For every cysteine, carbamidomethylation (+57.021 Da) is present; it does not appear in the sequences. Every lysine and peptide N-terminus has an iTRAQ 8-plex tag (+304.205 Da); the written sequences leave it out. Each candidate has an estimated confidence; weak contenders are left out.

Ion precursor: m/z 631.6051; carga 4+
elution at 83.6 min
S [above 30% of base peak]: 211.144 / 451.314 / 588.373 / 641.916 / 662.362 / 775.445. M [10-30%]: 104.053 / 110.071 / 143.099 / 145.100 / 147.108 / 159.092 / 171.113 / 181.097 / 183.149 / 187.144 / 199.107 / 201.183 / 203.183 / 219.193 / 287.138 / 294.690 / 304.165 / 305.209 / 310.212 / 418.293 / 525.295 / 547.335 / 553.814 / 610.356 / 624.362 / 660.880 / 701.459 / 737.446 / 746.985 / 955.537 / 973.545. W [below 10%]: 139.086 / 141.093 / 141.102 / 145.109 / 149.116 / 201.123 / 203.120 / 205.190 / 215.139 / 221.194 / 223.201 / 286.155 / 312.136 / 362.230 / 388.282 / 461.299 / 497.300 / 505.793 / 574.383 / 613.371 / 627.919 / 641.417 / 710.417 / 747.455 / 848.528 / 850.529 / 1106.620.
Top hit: IEDLPTMVTLGNSFLHK, 99%
Modifications: only the fixed ones
Chemical formula: C100[13C]14H187N27[15N]2O32S
Calculated monoisotopic mass: 2522.4028 Da
Share of listed intensity explained: 58%
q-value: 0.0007
Taxon: Homo sapiens
Precursor neutral mass: 2522.391 Da
Order not shown by the fragments: P5-T6, N12-S13
Interpreted peaks:
- 104.053: imm(M)
- 110.071: imm(H)
- 171.113: internal LG
- 181.097: internal PT-H2O
- 183.149: internal LP-CO
- 187.144: internal TL-CO
- 199.107: internal PT
- 201.123: internal VT
- 211.144: internal LP
- 215.139: internal TL
- 294.690: y2(2+)
- 305.209: whole tag
- 418.293: b1
- 451.314: y1
- 525.295: y6(2+)
- 547.335: b2
- 553.814: y7(2+)
- 588.373: y2
- 610.356: y8(2+)
- 660.880: y9(2+)
- 662.362: b3
- 701.459: y3
- 710.417: y10(2+)
- 747.455: a4
- 775.445: b4
- 848.528: y4
- 955.537: b6-H2O
- 973.545: b6
- 1106.620: y7

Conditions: This sample is of Homo sapiens origin. Conditions of this sample: material: uterosacral ligament connective tissue. Proteins were proteolysed with trypsin. Acquisition was done on Q Exactive.